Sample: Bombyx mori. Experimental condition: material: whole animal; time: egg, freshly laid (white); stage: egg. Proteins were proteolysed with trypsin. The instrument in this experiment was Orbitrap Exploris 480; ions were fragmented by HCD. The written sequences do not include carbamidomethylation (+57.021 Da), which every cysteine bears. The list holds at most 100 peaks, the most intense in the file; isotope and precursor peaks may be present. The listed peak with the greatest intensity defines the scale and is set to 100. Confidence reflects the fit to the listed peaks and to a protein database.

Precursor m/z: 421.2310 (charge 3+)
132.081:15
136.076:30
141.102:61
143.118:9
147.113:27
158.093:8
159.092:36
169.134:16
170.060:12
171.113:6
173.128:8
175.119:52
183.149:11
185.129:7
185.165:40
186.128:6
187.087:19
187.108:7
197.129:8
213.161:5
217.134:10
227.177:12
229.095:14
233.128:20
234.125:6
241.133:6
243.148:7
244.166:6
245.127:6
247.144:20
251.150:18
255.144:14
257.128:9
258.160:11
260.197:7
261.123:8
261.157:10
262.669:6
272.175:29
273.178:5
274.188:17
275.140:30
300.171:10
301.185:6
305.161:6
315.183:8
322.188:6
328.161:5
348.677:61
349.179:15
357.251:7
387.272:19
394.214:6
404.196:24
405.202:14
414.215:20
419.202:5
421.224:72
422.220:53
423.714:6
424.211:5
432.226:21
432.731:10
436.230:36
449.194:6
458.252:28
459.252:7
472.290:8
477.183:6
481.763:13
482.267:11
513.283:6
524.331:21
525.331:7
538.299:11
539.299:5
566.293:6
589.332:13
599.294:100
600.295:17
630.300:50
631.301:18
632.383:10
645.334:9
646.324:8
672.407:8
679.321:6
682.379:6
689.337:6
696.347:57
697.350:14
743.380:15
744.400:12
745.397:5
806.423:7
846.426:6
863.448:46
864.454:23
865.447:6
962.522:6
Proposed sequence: LWVGNGE[-18.0106]HIVR
ID confidence: 85%
Other candidates: other 15%
Share of listed intensity explained: 24%
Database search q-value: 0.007
From protein: Uncharacterized protein (A0A8R1WFA7)
Protein's organism: Bombyx mori
Neutral mass: 1260.671 Da
Peak annotations: 175.119 y1, 274.188 y2, 387.272 y3, 524.331 y4, 262.669 y4^2, 806.423 y7, 863.448 y8, 432.226 y8^2, 962.522 y9, 481.763 y9^2, 300.171 b2, 158.093 y1-NH3, 846.426 y8-NH3, 423.714 y8-NH3^2, 566.293 y10-NH3^2, 272.175 a2, 229.095 GNG internal, 328.161 VGNG internal, 419.202 GE[-18.0106]HI internal, 159.092 immonium W, 273.178 a2 13C, 432.731 y8^2 13C, 482.267 y9^2 13C, 525.331 y4 13C, 864.454 y8 13C